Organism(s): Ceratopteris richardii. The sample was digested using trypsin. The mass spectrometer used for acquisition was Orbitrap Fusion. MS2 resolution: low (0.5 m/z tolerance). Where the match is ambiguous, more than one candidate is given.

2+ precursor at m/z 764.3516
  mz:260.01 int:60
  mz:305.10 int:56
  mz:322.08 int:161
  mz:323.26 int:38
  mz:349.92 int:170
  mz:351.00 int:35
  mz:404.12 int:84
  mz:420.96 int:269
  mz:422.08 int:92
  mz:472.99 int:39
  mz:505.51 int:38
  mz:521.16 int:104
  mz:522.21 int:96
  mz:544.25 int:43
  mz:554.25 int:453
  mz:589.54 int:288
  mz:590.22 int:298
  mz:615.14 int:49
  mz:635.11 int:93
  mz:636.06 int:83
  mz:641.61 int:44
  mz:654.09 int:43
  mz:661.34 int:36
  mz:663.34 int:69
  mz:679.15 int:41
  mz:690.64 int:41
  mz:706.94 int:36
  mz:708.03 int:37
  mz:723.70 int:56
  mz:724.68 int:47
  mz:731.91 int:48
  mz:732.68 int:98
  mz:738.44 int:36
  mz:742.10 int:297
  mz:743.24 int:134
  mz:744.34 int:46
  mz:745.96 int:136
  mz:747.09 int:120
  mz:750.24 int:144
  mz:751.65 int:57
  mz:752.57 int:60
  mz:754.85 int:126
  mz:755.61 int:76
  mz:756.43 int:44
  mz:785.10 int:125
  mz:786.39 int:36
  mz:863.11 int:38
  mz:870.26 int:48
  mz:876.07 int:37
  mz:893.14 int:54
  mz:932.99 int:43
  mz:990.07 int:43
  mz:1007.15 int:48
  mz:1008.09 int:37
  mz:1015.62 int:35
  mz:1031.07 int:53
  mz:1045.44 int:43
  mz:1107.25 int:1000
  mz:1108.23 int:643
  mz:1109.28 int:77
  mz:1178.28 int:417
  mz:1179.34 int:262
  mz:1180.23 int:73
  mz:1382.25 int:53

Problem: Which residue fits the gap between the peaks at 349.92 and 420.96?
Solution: For a gap of 71.04, the match is alanine (A), with residue mass 71.04.

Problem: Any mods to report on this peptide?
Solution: Yes, it has oxidation on M5.

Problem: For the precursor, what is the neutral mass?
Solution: Multiplying (m/z − 1.00728) by 2 gives a neutral mass of 1526.689 Da.

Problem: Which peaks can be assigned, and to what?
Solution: 322.08 (a2), 349.92 (b2), 351.00 (b2 isotope), 420.96 (b3), 422.08 (b3 isotope), 505.51 (y8²⁺), 521.16 (y4), 554.25 (y9²⁺), 590.22 (y10²⁺), 635.11 (y5), 750.24 (y6), 863.11 (y7), 893.14 (b7), 990.07 (b8-NH3), 1007.15 (b8), 1008.09 (b8 isotope), 1107.25 (y9), 1108.23 (y9 isotope), 1178.28 (y10), 1179.34 (y10 isotope)

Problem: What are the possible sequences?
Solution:
1. WYAPM(ox)IDNPNYK, probability 0.99

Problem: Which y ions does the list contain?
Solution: y4, y5, y6, y7, y8, y9 and y10.